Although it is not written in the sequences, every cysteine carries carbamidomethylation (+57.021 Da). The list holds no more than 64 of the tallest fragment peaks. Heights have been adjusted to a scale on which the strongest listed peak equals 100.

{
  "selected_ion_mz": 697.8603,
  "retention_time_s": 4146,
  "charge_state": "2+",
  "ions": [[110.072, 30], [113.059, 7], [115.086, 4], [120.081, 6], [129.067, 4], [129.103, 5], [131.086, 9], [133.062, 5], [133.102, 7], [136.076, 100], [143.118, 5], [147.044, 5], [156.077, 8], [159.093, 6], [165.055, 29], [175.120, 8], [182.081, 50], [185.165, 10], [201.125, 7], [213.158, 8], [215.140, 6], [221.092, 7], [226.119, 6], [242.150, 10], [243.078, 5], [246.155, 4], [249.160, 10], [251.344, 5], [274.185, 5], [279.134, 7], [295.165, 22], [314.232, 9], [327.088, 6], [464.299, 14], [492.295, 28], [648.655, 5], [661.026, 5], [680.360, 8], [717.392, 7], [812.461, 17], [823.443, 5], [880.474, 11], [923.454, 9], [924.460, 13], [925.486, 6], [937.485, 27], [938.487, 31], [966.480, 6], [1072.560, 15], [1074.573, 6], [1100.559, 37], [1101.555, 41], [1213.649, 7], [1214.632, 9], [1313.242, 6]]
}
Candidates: {"GLALHPQYGYLY": "confident"}
Mods: none | Chemical formula: C68H95N15O17 | Calculated monoisotopic mass: 1393.7030 Da | Error: +2.2 ppm | Intensity explained: 62% | Backbone bonds with an ion: 7 of 11 | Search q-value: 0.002 | Protein: Low-density lipoprotein receptor-related protein 2 (LRP2, P98164) | Position in protein: 3325-3336 | Protein's organism: Homo sapiens | Cleavage: one end was not made by the enzyme | Order not fixed by the main ion series: G1-A3, L4-H5, P6-Q7
Interpreted peaks:
m/z 182.081: y1
m/z 295.165: y2
m/z 242.150: b3
m/z 492.295: b5
m/z 717.392: b7
m/z 880.474: b8
m/z 937.485: b9
m/z 1100.559: b10
m/z 1213.649: b11
m/z 143.118: a2
m/z 464.299: a5
m/z 1072.560: a10
m/z 221.092: internal YG
m/z 226.119: internal PQ
m/z 110.072: Imm-H
m/z 136.076: Imm-Y
m/z 938.487: b9 M+1
m/z 1101.555: b10 M+1

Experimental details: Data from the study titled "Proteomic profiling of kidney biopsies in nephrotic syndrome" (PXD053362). The sample material stems from Homo sapiens. Kidney biopsies from children and adults with idiopathic nephrotic syndrome, classified as minimal change disease or focal segmental glomerulosclerosis across three age groups, were laser-microdissected into glomeruli and tubulointerstitium and analysed by label-free proteomics. The aim was to find proteomic patterns related to histological pattern and age. Recorded for this sample: material: laser-microdissected kidney biopsy tissue (FFPE); clinical group: idiopathic nephrotic syndrome. Cleaved with trypsin. Instrument = Orbitrap Exploris 480; fragmentation = HCD.